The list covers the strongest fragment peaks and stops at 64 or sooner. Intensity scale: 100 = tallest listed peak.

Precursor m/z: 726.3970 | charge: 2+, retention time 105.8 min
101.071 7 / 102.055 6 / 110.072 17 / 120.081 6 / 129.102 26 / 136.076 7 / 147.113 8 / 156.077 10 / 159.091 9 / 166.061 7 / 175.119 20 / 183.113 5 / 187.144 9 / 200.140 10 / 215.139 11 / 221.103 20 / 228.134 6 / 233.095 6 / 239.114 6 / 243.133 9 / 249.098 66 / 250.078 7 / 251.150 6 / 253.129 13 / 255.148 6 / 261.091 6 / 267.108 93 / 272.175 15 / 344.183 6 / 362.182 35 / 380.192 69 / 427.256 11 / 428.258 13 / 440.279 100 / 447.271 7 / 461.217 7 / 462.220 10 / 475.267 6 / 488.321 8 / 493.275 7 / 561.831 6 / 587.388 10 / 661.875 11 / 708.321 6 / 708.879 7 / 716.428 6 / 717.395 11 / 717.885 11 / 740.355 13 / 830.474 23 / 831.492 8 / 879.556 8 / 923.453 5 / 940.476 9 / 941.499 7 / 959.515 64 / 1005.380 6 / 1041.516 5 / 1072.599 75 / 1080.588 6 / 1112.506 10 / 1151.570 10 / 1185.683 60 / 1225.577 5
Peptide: EHLIENEVSILR
Confidence in the match: 99%
Next best: none close
Modifications: none
Elemental formula: C63H106N18O21
Calculated mass: 1450.7780 Da
Explained intensity: 59%
Backbone bonds with an ion: 9 of 11
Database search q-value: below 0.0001
Species: Homo sapiens
Neutral mass: 1450.779 Da
Order taken from the database: S9-L11
Interpreted peaks: y1 = 175.119, y4 = 488.321, y5 = 587.388, y6 = 716.428, y7 = 830.474, y8 = 959.515, y9 = 1072.599, y10 = 1185.683, y11 2+ = 661.875, b2 = 267.108, b3 = 380.192, b4 = 493.275, y8-H2O = 941.499, b2-H2O = 249.098, b3-H2O = 362.182, b4-H2O = 475.267, a1 = 102.055, a2 = 239.114, precursor-H2O 2+ = 717.395, precursor-NH3 2+ = 717.885, int(IE-CO) = 215.139, int(IE) = 243.133, int(HL) = 251.150, immonium H = 110.072

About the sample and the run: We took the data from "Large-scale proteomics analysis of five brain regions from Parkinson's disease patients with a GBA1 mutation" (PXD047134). The sample material stems from Homo sapiens. Conditions of this sample: material: brain tissue; clinical group: idiopathic Parkinson's disease. Proteins were subjected to digestion with trypsin. How were the spectra acquired? On Q Exactive HF, using HCD.